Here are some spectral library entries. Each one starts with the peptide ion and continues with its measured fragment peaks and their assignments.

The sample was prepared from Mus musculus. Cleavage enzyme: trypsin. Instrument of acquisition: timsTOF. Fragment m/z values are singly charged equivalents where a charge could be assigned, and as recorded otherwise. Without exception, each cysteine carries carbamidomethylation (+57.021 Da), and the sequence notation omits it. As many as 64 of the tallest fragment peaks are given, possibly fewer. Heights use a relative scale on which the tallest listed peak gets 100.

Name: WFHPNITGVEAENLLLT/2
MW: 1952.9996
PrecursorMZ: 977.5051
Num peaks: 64
283.144 14
299.140 14
311.142 13
342.130 16
343.234 14
376.187 24
393.225 9
471.217 8 b3
528.232 8
624.308 8
627.303 13
691.332 13 b12++
728.374 15
759.325 8
782.383 12
790.894 11
791.383 9
794.553 12
830.362 23
847.423 10
867.431 9
896.456 8 b7
901.402 23
953.434 19
959.495 8
979.468 15
1030.573 87
1033.073 8
1052.531 18 b9
1091.550 18
1101.540 9
1126.510 100
1152.118 8
1181.577 17 b10
1206.584 9
1207.574 17
1214.695 16
1222.609 8
1234.782 50
1252.604 8 b11
1277.627 9
1278.614 22
1279.597 14
1281.042 8
1381.666 13 b12
1391.704 8
1422.706 8
1449.710 8
1477.683 8 b13-H2O
1478.723 27
1495.698 55 b13
1583.745 9
1591.776 14 b14-NH3
1608.781 90 b14
1676.843 11
1703.839 12 b15-H2O
1721.882 19 b15
1836.997 12
1947.047 16
1953.001 78
1965.051 18
2217.985 31
2559.112 28
2672.197 11
Est. probability: 99%